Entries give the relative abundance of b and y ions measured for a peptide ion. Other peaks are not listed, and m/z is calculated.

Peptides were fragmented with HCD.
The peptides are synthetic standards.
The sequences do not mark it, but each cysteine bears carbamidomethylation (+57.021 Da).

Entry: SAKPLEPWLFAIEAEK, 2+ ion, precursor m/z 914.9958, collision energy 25
147.113 6 y1+
159.076 2 b2+
276.155 5 y2+
287.171 29 b3+
347.193 11 y3+
384.224 7 b4+
476.235 11 y4+
497.308 13 b5+
585.321 1 b10++
589.319 6 y5+
602.324 2 y10++
620.840 2 b11++
626.351 69 b6+
660.356 9 y6+
666.845 2 y11++
677.382 1 b12++
723.404 1 b7+
741.903 1 b13++
771.914 40 y13++
777.422 1 b14++
807.425 12 y7+
835.961 45 y14++
841.943 1 b15++
871.480 2 y15++
909.483 2 b8+
920.509 5 y8+
1022.567 4 b9+
1106.588 3 y9+
1169.635 3 b10+
1203.641 87 y10+
1240.672 3 b11+
1332.683 14 y11+
1353.757 3 b12+
1445.767 6 y12+
1482.799 4 b13+
1542.820 100 y13+
1553.836 2 b14+
1682.879 3 b15+

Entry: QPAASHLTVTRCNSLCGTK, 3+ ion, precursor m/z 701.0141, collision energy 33
147.113 51 y1+
226.119 22 b2+
248.160 24 y2+
297.156 5 b3+
305.182 27 y3+
465.213 36 y4+
598.779 6 y10++
648.313 5 y11++
665.329 24 y6+
698.837 82 y12++
755.379 91 y13++
823.909 78 y14++
867.425 61 y15++
902.943 25 y16++
938.462 100 y17++

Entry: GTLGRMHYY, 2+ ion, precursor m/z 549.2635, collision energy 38
159.076 13 b2+
182.081 19 y1+
272.160 1 b3+
345.145 23 y2+
377.195 33 b7++
458.727 6 b8++
470.229 3 y7++
485.283 35 b5+
520.753 1 y8++
613.244 2 y4+
616.324 28 b6+
753.382 100 b7+
769.345 3 y5+
826.366 49 y6+
916.446 2 b8+
939.451 36 y7+

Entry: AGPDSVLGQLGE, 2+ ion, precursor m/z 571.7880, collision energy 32
129.066 2 b2+
148.060 67 y1+
205.082 100 y2+
318.166 60 y3+
341.146 23 b4+
428.178 8 b5+
446.225 3 y4+
503.246 14 y5+
527.246 16 b6+
616.330 10 y6+
640.330 23 b7+
697.352 13 b8+
825.410 31 b9+
938.494 11 b10+

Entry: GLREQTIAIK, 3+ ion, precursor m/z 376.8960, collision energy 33
147.113 100 y1+
171.113 11 b2+
260.197 34 y2+
327.214 10 b3+
331.234 46 y3+
444.318 15 y4+
456.257 8 b4+
479.788 10 y8++
545.366 7 y5+
584.315 15 b5+
685.363 15 b6+

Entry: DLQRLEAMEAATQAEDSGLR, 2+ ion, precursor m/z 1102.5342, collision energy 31
175.119 19 y1+
229.118 3 b2+
345.224 4 y3+
432.257 91 y4+
513.278 7 b4+
547.283 9 y5+
747.363 4 y7+
755.405 15 b6+
924.449 4 y17++
957.482 4 b8+
976.469 5 y9+
988.479 3 y18++
1045.021 100 y19++
1047.506 8 y10+
1086.525 14 b9+
1118.544 17 y11+
1157.562 3 b10+
1228.599 6 b11+
1247.586 8 y12+
1329.647 4 b12+
1378.627 6 y13+
1449.664 14 y14+
1457.705 3 b13+
1578.706 7 y15+
1657.785 9 b15+
1691.791 8 y16+
1772.812 34 b16+

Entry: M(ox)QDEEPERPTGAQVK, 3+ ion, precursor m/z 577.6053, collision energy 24
147.113 3 y1+
246.181 2 y2+
276.101 18 b2+
350.703 2 y7++
391.128 6 b3+
428.754 4 y8++
493.275 1 y9++
502.298 1 y5+
516.209 2 b8++
520.171 4 b4+
541.801 67 y10++
606.323 19 y11++
649.213 7 b5+
670.844 35 y12++
679.288 1 b12++
700.399 6 y7+
728.357 100 y13++
743.317 6 b13++
792.387 14 y14++
1031.410 1 b8+

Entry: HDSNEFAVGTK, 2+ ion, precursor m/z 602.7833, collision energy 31
147.113 28 y1+
248.160 20 y2+
253.093 100 b2+
292.109 4 b5++
305.182 68 y3+
340.125 7 b3+
365.643 5 b6++
401.162 7 b7++
404.250 32 y4+
450.696 2 b8++
454.168 6 b4+
475.287 15 y5+
479.207 3 b9++
529.731 1 b10++
583.211 20 b5+
622.356 12 y6+
730.279 19 b6+
751.398 6 y7+
801.316 41 b7+
865.441 8 y8+
900.385 21 b8+
952.473 58 y9+
957.406 12 b9+
1058.454 6 b10+
1067.500 61 y10+

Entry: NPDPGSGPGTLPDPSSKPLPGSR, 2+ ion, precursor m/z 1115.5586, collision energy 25
175.119 1 y1+
212.103 1 b2+
416.225 4 y4+
568.236 1 b6+
625.258 1 b7+
626.362 5 y6+
831.944 1 y17++
875.460 1 y18++
880.380 1 b10+
952.497 100 y20++
993.464 3 b11+
1010.011 30 y21++
1025.574 27 y10+
1058.537 5 y22++
1205.543 20 b13+
1237.654 4 y12+
1350.738 1 y13+
1604.755 1 b17+
1662.881 1 y17+
1814.892 1 b19+

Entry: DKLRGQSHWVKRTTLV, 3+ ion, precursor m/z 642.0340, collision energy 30
118.086 15 y1+
231.170 9 y2+
244.129 6 b2+
257.161 5 b4++
357.213 3 b3+
393.217 3 b7++
461.746 93 b8++
501.808 45 y8++
513.314 4 b4+
554.786 85 b9++
570.336 18 b5+
570.338 18 y9++
589.367 21 y5+
604.320 49 b10++
613.854 5 y10++
668.368 4 b11++
698.394 9 b6+
706.394 6 y12++
717.462 70 y6+
746.418 6 b12++
785.426 14 b7+
816.530 100 y7+
840.986 12 y14++
847.466 6 b14++
904.008 13 b15++
922.485 41 b8+
1002.609 66 y8+